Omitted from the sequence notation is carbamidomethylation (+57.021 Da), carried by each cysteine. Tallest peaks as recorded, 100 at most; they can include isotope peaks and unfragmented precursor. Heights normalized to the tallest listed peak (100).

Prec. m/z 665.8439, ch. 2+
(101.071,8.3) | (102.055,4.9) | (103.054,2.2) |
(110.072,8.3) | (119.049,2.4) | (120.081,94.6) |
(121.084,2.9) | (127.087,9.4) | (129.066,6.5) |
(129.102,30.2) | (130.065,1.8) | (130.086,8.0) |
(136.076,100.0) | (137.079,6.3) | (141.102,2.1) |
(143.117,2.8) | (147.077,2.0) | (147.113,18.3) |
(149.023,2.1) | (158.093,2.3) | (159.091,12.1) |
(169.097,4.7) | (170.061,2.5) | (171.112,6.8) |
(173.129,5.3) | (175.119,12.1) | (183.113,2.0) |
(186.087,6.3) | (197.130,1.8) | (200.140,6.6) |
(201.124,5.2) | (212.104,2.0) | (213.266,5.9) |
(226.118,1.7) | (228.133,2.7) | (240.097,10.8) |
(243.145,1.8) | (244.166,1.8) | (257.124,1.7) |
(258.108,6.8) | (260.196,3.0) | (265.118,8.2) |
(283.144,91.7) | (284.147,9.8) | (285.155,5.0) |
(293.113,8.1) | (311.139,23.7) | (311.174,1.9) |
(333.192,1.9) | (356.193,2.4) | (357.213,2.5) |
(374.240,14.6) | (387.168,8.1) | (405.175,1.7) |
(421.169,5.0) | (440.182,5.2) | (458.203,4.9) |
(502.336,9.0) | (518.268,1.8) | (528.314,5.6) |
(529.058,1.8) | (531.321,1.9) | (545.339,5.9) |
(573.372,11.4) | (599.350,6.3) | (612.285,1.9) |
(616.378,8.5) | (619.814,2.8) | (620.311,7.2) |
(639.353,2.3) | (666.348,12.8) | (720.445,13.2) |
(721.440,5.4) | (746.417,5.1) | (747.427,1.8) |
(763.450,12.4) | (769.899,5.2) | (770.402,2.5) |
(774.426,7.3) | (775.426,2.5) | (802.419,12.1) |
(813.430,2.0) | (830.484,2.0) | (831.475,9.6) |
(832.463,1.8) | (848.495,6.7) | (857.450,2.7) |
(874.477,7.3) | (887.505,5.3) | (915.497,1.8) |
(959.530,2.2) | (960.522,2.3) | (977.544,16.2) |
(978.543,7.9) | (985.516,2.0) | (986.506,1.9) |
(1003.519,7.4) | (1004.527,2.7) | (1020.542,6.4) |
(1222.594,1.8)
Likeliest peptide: FYEQFAK[+43.0058]NLK - fairly confident, 90%
Formula: C63H91N15O17 | Mass error: +1.1 ppm | Matched intensity: 65% | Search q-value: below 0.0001 | From protein: Histidine kinase/HSP90-like ATPase domain-containing protein (DPMN_094843, A0A9D4L5F0) | Observed mass: 1329.673 Da
Annotation: 147.11 y1, 260.20 y2, 374.24 y3, 545.34 y4, 616.38 y5, 763.45 y6, 1020.54 y8, 311.14 b2, 440.18 b3, 129.10 y1-H2O, 130.09 y1-NH3, 357.21 y3-NH3, 528.31 y4-NH3, 599.35 y5-NH3, 746.42 y6-NH3, 874.48 y7-NH3, 1003.52 y8-NH3, 283.14 a2, 200.14 NL-CO internal, 228.13 NL internal, 240.10 EQ-H2O internal, 243.15 AK[+43.0058] internal, 258.11 EQ internal, 265.12 YE-CO internal, 293.11 YE internal, 387.17 EQF-H2O internal, 405.18 EQF internal, 421.17 YEQ internal, 518.27 QFAK[+43.0058] internal, 101.07 immonium Q, 102.06 immonium E, 120.08 immonium F, 136.08 immonium Y, 121.08 immonium F+i, 137.08 immonium Y+i, 284.15 a2+i, 747.43 y6-NH3+i, 1004.53 y8-NH3+i

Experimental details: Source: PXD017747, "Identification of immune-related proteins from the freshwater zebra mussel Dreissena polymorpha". Source species: Dreissena polymorpha. The digesting enzyme was trypsin. Note that the instrument was Q Exactive HF.